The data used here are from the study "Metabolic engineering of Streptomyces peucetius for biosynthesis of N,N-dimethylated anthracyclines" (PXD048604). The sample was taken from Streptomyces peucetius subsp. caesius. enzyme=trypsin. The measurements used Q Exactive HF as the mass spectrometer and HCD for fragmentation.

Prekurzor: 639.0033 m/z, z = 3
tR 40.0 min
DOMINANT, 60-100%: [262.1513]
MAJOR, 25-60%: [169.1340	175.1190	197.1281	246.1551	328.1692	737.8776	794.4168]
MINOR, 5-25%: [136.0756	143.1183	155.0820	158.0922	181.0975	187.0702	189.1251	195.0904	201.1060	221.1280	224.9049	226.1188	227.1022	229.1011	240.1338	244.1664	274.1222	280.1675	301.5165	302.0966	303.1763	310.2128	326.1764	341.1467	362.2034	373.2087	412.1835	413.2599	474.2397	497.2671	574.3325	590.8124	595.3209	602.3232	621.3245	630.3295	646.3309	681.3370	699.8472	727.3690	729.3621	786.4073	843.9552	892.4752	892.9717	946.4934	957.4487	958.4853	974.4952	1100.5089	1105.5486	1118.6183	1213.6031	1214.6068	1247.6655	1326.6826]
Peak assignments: 175.1190: y1 | 262.1513: y2 | 474.2397: y4 | 630.3295: y5 | 974.4952: y8 | 681.3370: y11²⁺ | 737.8776: y12²⁺ | 794.4168: y13²⁺ | 843.9552: y14²⁺ | 892.4752: y15²⁺ | 595.3209: y15³⁺ | 229.1011: b2 | 328.1692: b3 | 158.0922: y1-NH3 | 729.3621: y12-NH3²⁺ | 201.1060: a2 | 310.2128: internal PVI | 892.9717: y15²⁺ iso1
Sequence: MPVILC[Carbamidomethyl]INKTDRPDSR (0.99)
Error: +3.4 ppm; Share of listed intensity explained: 44%; Bond coverage: 10 of 15; Protein: Large ribosomal subunit assembly factor BipA (typA, A0ABY6IB10); Location: 131-146; Measured neutral mass: 1913.988 Da